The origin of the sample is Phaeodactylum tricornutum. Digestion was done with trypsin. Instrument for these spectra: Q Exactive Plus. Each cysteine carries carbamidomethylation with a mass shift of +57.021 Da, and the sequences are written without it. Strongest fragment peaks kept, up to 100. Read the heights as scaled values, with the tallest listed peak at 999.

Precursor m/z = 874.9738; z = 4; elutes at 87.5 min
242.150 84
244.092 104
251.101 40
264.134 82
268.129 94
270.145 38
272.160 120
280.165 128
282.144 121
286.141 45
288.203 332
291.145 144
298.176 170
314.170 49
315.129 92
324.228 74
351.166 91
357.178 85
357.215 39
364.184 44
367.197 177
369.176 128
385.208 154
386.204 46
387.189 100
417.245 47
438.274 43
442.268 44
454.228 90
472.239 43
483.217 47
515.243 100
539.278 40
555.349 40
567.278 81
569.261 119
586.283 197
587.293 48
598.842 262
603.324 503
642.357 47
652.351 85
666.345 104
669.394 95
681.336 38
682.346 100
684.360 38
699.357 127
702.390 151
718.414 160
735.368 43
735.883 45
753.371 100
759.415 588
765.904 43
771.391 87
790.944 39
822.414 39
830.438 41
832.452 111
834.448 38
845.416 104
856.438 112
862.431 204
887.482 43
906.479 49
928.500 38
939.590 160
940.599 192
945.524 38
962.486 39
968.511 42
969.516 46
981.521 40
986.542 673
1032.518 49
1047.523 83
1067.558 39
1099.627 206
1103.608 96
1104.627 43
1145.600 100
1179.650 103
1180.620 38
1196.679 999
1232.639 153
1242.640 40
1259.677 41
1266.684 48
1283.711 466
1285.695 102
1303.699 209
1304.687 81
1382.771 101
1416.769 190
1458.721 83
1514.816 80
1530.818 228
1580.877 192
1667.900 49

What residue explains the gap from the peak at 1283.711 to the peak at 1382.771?
Subtraction gives 99.060, which matches the residue mass of valine (V) (99.068).

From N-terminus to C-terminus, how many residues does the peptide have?
32 residues in total.

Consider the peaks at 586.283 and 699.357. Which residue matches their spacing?
The peaks are 113.074 apart, matching leucine or isoleucine (L/I) with residue mass 113.084.

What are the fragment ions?
288.203 y2 +LR, 417.245 y3 +E, 603.324 y4 +W, 702.390 y5 +V, 759.415 y6 +G, 986.542 y8 +LN, 1099.627 y9 +L, 1196.679 y10 +P, 598.842 y10++, 1283.711 y11 +S, 642.357 y11++, 1382.771 y12 +V, 1580.877 y14 +PT, 790.944 y14++, 1667.900 y15 +S, 834.448 y15++, 272.160 b3 +SAI, 386.204 b4 +N, 515.243 b5 +E, 586.283 b6 +A, 699.357 b7 +L, 862.431 b8 +Y, 1103.608 b10 +KL, 1232.639 b11 +E, 1303.699 b12 +A, 652.351 b12++, 1416.769 b13 +L, 1530.818 b14 +N, 765.904 b14++, 856.438 y7-NH3, 969.516 y8-NH3, 1179.650 y10-NH3, 1266.684 y11-NH3, 369.176 b4-NH3, 569.261 b6-NH3, 682.346 b7-NH3, 906.479 b17-H2O++, 244.092 internal NE, 268.129 internal TSP-H2O, 280.165 internal PTV-H2O, 286.141 internal TSP, 298.176 internal PTV, 314.170 internal EAL, 315.129 internal NEA, 324.228 internal PLL, 357.178 internal INE, 385.208 internal SPTV, 387.189 internal PTTS, 442.268 internal KLEA

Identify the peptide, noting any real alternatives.
SAINEALYKLEALNPTTSPTVSPLLNGVWELR, probability 99%

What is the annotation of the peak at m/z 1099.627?
The peak at m/z 1099.627 is y9: the last 9 residues (LLNGVWELR), charge 1+.

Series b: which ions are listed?
b3, b4, b5, b6, b7, b8, b10, b11, b12, b13 and b14.